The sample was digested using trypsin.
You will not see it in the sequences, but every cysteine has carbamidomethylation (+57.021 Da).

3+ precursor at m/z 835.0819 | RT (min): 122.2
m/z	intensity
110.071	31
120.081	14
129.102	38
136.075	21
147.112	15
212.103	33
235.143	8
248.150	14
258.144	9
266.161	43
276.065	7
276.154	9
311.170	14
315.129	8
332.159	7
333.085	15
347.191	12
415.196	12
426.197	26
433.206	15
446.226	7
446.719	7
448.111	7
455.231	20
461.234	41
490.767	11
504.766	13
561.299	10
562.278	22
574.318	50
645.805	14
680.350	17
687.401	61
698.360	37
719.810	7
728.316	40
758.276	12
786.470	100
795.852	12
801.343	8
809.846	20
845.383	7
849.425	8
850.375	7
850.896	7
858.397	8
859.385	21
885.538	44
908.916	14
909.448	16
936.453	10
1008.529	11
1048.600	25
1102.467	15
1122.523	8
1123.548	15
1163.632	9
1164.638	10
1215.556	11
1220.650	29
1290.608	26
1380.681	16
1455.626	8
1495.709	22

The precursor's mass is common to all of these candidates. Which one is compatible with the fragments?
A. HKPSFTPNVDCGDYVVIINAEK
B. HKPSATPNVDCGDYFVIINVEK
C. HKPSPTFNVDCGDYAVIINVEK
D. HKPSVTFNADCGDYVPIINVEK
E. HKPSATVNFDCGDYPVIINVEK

Answer: A, HKPSFTPNVDCGDYVVIINAEK. b and y ions matched: 26 for A, 4 for B, 19 for C, 3 for D and 4 for E.

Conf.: firm
Fragment matches:
110.071	imm(H)
120.081	imm(F)
129.102	y1-H2O
136.075	imm(Y)
147.112	y1
212.103	PN internal
248.150	b2-H2O
258.144	y2-H2O
266.161	b2
276.065	DC internal
276.154	y2
311.170	PNV internal
315.129	NAE internal
332.159	PSF internal
333.085	DCG internal
347.191	y3
426.197	PNVD internal
433.206	PSFT internal
446.226	b8-H2O++
446.719	b8-NH3++
448.111	DCGD internal
455.231	b8++
461.234	y4
504.766	b9++
562.278	b10++
574.318	y5
680.350	b6-H2O
687.401	y6
698.360	b6
719.810	b13-NH3++
728.316	b13++
786.470	y7
801.343	b14-NH3++
809.846	b14++
850.375	b15-H2O++
859.385	b15++
885.538	y8
908.916	b16++
909.448	b8
1008.529	b9
1048.600	y9
1123.548	b10
1163.632	y10
1164.638	y10 isotope
1220.650	y11
1380.681	y12
1455.626	b13
1495.709	y13